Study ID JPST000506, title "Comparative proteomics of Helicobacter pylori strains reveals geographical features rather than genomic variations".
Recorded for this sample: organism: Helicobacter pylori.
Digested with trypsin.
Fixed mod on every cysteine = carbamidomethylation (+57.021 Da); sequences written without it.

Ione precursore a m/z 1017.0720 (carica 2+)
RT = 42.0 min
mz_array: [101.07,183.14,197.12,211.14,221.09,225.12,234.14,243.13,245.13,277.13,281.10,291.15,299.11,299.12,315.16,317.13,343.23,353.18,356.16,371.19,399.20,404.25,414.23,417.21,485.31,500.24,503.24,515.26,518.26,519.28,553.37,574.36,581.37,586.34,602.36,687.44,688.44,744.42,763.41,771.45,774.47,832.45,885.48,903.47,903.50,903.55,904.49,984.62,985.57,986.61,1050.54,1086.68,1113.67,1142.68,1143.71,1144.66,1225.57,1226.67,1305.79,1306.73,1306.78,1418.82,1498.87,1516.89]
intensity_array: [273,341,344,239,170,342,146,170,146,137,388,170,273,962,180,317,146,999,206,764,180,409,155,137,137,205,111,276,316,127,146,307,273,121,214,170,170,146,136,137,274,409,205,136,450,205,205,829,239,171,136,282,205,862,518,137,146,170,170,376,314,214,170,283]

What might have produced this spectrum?
ELQFPLYGTPLSLGLIGSK
Assignment confidence: very strong

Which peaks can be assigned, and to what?
y2 at 234.14, y4 at 404.25, y6 at 574.36, y7 at 687.44, y8 at 774.47, y10 at 984.62, y12 at 1142.68, y13 at 1305.79, y14 at 1418.82, b2 at 243.13, b3 at 371.19, b4 at 518.26, y15-NH3 at 1498.87, b2-H2O at 225.12, b3-H2O at 353.18, b4-H2O at 500.24, PLSLGL internal at 581.37, immonium Q at 101.07, b4 M+1 at 519.28

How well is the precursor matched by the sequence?
Calc. m/z 1017.0695, error +2.4 ppm.

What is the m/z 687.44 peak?
The peak at m/z 687.44 is y7: the last 7 residues (LGLIGSK), charge 1+.